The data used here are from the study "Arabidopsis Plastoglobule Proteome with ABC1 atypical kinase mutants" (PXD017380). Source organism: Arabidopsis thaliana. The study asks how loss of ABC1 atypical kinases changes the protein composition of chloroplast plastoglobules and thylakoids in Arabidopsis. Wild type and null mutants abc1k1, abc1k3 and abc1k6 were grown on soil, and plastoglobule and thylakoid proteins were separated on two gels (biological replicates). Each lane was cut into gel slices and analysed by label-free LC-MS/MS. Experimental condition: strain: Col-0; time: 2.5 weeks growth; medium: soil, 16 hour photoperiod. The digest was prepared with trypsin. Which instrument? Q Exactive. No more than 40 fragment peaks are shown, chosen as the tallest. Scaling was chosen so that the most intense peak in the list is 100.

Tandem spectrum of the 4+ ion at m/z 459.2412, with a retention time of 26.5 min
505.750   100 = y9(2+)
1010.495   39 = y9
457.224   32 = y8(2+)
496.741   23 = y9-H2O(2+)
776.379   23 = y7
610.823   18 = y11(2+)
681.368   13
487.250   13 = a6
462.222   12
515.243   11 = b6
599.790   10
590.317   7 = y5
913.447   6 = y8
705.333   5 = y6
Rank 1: EGVTGAVPIPHADEGKEK - probable, 90%
Formula: C79H128N22O28; Calculated mass: 1832.9268 Da; Matched intensity: 89%; Bond coverage: 7 of 17; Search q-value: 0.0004; Neutral mass: 1832.936 Da